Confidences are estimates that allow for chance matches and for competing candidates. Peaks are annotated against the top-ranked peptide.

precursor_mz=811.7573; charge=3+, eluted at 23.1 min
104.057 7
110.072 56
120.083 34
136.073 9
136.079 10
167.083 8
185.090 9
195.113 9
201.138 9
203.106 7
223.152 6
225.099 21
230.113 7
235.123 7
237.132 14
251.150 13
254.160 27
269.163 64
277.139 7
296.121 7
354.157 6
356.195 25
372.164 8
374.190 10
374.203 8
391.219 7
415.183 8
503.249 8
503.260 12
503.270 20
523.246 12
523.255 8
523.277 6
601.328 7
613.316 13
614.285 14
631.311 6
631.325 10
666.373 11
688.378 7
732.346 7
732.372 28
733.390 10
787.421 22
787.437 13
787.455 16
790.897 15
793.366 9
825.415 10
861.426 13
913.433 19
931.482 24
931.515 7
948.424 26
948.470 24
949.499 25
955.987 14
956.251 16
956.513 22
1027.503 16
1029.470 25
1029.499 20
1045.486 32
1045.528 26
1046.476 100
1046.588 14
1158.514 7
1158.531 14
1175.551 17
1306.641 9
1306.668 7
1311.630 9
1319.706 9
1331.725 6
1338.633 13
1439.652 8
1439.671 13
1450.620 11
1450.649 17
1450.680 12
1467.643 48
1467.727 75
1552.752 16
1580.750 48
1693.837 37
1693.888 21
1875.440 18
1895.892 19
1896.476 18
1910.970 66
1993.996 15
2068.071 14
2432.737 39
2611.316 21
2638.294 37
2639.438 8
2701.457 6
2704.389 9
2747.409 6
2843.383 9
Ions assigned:
| m/z | ion |
|---|---|
| 110.072 | Imm-H |
| 1467.643 | b12+ |
| 1580.750 | b13+ |
| 1693.837 | b14+ |
| 254.160 | b2+ |
| 931.482 | b8+ |
| 1029.499 | b9-NH3+ |
| 1175.551 | b10+ |
| 1450.649 | b12-NH3+ |
| 1552.752 | a13+ |
| 1158.531 | b10-NH3+ |
| 237.132 | b2-NH3+ |
| 1338.633 | b11+ |
| 1439.671 | a12+ |
| 374.190 | b3-NH3+ |
| 136.073 | Imm-Y |
| 601.328 | b5-NH3+ |
| 391.219 | b3+ |
Hits:
1) PRHARSPEDEYELLMPHRIS (40%)
2) SGRSGRSGGRSGGRSGRQSRQGSR (5%)
3) something unlisted (55%)
Different peptides fit this precursor.
Precursor neutral mass: 2432.250 Da

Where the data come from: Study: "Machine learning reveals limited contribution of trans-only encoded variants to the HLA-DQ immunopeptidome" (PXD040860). The sample is from Homo sapiens. Recorded for this sample: run type: fraction series; strain: IHW09090; material: HLA-homozygous B lymphoblastoid cells; medium: RPMI with 15% fetal bovine serum and sodium pyruvate; extract: HLA-DQ-bound peptides (SPVL3 antibody affinity eluate); fraction: RP-HPLC fraction 24. These are peptides measured without any protease digest. The measurements were made on TripleTOF 5600.